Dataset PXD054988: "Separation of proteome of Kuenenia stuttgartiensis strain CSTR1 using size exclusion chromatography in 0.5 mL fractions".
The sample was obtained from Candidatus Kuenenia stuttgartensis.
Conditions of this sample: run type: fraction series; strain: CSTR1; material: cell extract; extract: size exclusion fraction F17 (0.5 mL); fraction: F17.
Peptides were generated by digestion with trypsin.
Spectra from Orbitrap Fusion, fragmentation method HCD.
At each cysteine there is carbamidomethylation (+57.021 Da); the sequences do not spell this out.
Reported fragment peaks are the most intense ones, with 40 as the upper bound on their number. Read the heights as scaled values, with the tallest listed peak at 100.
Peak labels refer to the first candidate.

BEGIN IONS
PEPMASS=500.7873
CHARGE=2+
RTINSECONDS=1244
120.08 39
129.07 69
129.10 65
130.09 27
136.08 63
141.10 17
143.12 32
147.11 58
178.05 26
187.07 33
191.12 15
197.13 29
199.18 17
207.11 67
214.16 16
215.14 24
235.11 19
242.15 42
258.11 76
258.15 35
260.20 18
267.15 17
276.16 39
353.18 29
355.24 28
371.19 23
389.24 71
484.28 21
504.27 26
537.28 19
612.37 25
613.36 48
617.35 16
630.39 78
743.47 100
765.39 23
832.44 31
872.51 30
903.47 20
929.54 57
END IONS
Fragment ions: y1 at 147.11, y2 at 276.16, y3 at 389.24, y5 at 630.39, y6 at 743.47, y7 at 872.51, y8 at 929.54, b2 at 129.07, b3 at 258.11, b4 at 371.19, y1-H2O at 129.10, y1-NH3 at 130.09, y2-H2O at 258.15, y5-H2O at 612.37, y5-NH3 at 613.36, b4-H2O at 353.18, int GE at 187.07, int IQ-CO at 214.16, int IQ at 242.15, int IQI at 355.24, int EIQI at 484.28
Interpretation: AGEIQILEK [0.99]
Matched intensity: 65%
Cleavages seen: 7 of 8
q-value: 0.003
Observed mass: 999.560 Da
Specificity: one end was not made by the enzyme
Stretches of unproven order: Q5-I6